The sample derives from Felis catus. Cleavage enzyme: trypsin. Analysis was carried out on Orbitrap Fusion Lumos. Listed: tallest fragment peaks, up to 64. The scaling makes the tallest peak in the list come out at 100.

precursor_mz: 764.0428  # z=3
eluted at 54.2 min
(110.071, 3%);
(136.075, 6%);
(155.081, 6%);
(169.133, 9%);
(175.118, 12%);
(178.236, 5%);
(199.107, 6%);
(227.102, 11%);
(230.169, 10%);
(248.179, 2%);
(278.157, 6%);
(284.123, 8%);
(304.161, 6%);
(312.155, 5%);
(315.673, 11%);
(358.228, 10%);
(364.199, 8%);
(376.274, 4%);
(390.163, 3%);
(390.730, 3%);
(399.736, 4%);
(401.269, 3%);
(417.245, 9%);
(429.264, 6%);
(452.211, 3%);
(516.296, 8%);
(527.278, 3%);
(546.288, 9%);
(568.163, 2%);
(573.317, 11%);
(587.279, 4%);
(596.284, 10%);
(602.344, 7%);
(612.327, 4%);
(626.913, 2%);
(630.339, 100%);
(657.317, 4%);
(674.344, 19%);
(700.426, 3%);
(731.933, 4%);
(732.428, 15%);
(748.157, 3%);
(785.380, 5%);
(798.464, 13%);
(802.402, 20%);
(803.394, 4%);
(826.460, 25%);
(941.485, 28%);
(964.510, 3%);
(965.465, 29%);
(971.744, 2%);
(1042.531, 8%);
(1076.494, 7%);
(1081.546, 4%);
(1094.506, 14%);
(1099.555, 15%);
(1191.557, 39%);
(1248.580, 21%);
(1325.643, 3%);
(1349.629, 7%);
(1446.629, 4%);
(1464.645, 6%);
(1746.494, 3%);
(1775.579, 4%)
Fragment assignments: 175.12 = y1 +R, 304.16 = y2 +E, 417.25 = y3 +L, 546.29 = y4 +E, 674.34 = y5 +Q, 802.40 = y6 +Q, 965.47 = y7 +Y, 1094.51 = y8 +E, 1191.56 = y9 +P, 596.28 = y9^2, 1248.58 = y10 +G, 1349.63 = y11 +T, 1464.65 = y12 +D, 358.23 = b1 +[TMT6plex]-Q, 429.26 = b2 +A, 516.30 = b3 +S, 573.32 = b4 +G, 630.34 = b5 +G, 826.46 = b7 +PV, 941.49 = b8 +D, 1042.53 = b9 +T, 1099.56 = b10 +G, 1325.64 = b12 +PE, 657.32 = y5-NH3, 785.38 = y6-NH3, 1076.49 = y8-H2O, 587.28 = y9-H2O^2, 612.33 = b5-H2O, 1081.55 = b10-H2O, 401.27 = a2, 602.34 = a5, 798.46 = a7, 155.08 = internal-GP, 199.11 = internal-PE-CO, 227.10 = internal-PE, 284.12 = internal-GPE, 312.16 = internal-PVD, 390.16 = internal-PEY, 136.08 = imm Y, 230.17 = intact tag
Top candidate: [TMT6plex]-QASGGPVDTGPEYQQELER (confident)
Modified residues: a TMT 6/10/11-plex tag on the N-terminus
Chemical formula: C94[13C]4H153N26[15N]O36
Calculated monoisotopic mass: 2289.1076 Da
Error: -0.5 ppm
Matched intensity: 83%
Cleavages seen: 17 of 18
Protein's organism: Felis catus
Order taken from the database: P6-V7